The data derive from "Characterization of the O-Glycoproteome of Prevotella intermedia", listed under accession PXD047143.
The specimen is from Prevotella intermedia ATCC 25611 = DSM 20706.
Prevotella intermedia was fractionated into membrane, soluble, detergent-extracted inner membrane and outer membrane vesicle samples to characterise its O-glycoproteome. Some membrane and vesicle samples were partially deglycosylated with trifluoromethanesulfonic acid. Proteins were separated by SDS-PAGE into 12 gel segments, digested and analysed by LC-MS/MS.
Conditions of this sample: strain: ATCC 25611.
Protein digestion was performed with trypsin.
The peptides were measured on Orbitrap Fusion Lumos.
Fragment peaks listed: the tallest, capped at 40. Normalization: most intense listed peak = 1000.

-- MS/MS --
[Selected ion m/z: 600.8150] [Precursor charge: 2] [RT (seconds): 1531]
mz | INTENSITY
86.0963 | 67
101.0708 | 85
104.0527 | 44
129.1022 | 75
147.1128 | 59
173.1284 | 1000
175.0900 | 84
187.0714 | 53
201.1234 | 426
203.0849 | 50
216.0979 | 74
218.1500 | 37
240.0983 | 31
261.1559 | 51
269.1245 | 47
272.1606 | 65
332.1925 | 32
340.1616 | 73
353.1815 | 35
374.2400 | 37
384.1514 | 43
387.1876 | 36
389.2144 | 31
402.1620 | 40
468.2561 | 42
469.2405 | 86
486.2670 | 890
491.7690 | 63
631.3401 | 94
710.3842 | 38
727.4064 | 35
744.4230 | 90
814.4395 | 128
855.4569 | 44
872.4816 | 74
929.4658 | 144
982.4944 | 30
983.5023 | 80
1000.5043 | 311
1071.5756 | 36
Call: SIADSQLPGNAK
P(correct): 99%
PTMs: none
Chemical formula: C50H85N15O19
Explained intensity: 81%
Cleavages seen: 9 of 11
Protein's organism: Prevotella intermedia
Measured neutral mass: 1199.615 Da
Order not shown by the fragments: S1-I2, Q6-L7
Labelled peaks:
mz,ion
173.1284,a2
486.2670,y5
201.1234,b2
1000.5043,y10
929.4658,y9
814.4395,y8
469.2405,y5-NH3
101.0708,immonium Q
129.1022,y1-H2O
216.0979,internal SQ
340.1616,internal PGNA
86.0963,immonium L/I
272.1606,b3
147.1128,y1
187.0714,internal AD
269.1245,internal PGN
402.1620,internal ADSQ
710.3842,y7-NH3
218.1500,y2
387.1876,b4
727.4064,y7
332.1925,y3
389.2144,y4
982.4944,y10-H2O